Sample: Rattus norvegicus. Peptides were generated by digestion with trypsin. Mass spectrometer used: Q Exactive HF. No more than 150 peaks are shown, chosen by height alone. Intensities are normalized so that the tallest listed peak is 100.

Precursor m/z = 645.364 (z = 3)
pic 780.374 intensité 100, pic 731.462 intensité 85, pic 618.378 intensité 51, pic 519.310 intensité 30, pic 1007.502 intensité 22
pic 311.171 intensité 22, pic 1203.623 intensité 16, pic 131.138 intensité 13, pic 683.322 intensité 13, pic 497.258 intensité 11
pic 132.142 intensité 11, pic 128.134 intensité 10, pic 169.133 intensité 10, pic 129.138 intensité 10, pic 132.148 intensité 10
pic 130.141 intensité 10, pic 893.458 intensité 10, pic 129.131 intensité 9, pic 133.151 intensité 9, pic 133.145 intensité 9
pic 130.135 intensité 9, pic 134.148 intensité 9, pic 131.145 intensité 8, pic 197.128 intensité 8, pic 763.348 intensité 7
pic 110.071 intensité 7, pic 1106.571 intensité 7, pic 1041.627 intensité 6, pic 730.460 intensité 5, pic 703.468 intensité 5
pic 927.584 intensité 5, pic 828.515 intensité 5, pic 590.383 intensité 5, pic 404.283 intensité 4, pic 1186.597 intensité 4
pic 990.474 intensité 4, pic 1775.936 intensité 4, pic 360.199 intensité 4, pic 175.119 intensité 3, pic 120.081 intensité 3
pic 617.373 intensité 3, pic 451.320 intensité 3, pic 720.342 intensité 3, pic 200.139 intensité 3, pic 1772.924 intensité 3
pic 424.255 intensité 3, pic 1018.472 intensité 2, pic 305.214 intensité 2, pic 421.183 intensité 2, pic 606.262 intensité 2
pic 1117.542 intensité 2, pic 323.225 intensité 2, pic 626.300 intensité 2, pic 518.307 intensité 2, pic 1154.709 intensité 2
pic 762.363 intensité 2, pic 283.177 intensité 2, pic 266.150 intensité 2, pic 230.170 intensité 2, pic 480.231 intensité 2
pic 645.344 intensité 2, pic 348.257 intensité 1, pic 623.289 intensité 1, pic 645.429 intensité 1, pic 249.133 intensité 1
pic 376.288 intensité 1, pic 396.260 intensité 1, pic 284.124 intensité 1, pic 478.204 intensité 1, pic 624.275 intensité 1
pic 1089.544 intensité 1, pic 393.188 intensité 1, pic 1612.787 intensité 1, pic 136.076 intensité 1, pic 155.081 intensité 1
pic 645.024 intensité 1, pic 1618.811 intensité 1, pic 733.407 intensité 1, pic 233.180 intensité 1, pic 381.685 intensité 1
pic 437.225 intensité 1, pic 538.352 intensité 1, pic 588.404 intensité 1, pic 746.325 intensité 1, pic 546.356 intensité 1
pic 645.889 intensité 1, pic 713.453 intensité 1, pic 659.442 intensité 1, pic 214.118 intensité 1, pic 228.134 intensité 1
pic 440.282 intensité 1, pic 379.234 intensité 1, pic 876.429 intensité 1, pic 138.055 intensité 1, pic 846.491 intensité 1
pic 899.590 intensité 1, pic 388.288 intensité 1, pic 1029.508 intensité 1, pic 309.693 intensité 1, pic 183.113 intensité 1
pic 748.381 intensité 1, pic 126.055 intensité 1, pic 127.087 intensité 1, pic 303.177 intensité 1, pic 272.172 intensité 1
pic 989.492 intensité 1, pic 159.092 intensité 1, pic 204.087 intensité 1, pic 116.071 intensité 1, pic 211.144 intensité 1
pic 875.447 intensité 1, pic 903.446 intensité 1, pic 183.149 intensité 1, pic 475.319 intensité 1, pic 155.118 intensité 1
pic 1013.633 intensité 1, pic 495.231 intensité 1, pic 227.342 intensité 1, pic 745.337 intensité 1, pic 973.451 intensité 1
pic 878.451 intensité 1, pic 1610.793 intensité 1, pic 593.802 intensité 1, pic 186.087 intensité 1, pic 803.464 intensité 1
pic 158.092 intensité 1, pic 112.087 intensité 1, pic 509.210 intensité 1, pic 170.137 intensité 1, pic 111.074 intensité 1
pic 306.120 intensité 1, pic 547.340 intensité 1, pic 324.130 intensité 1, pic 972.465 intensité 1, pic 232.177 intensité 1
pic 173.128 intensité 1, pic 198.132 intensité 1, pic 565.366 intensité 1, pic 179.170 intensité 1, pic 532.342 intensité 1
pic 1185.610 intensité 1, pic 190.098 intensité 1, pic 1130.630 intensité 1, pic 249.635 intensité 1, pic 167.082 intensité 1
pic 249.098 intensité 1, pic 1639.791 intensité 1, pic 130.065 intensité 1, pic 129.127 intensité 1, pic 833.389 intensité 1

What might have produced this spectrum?
[TMTpro]-VDVLPVNLPGEHGQR
Probability: 99%

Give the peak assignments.
175.119,y1+
303.177,y2+
360.199,y3+
497.258,y4+
249.133,y4++
626.300,y5+
683.322,y6+
780.374,y7+
893.458,y8+
1007.502,y9+
1106.571,y10+
1203.623,y11+
404.283,b1+
519.310,b2+
618.378,b3+
731.462,b4+
828.515,b5+
927.584,b6+
1041.627,b7+
1154.709,b8+
158.092,y1-NH3+
480.231,y4-NH3+
762.363,y7-H2O+
763.348,y7-NH3+
381.685,y7-H2O++
875.447,y8-H2O+
876.429,y8-NH3+
989.492,y9-H2O+
990.474,y9-NH3+
1089.544,y10-NH3+
1185.610,y11-H2O+
1186.597,y11-NH3+
593.802,y11-NH3++
713.453,b4-H2O+
376.288,a1+
590.383,a3+
703.468,a4+
899.590,a6+
1013.633,a7+
127.087,int(PG-CO)
155.081,int(PG)
169.133,int(PV-CO)
183.149,int(LP-CO)
186.087,int(GQ)
197.128,int(PV)
200.139,int(NL-CO)
211.144,int(LP)
214.118,int(VN)
228.134,int(NL)
284.124,int(PGE)
306.120,int(GEH-H2O)
311.171,int(PVN)
324.130,int(GEH)
421.183,int(PGEH)
424.255,int(LPVN)
478.204,int(PGEHG)
606.262,int(PGEHGQ)
110.071,imm. H
112.087,imm. R-NH3
305.214,whole tag
128.134,tag reporter
129.127,tag reporter
129.131,tag reporter
129.138,tag reporter
130.135,tag reporter
130.141,tag reporter
131.138,tag reporter
131.145,tag reporter
132.142,tag reporter
132.148,tag reporter
133.145,tag reporter
133.151,tag reporter
134.148,tag reporter
111.074,imm. H isotope
170.137,int(PV-CO) isotope
198.132,int(PV) isotope
249.635,y4++ isotope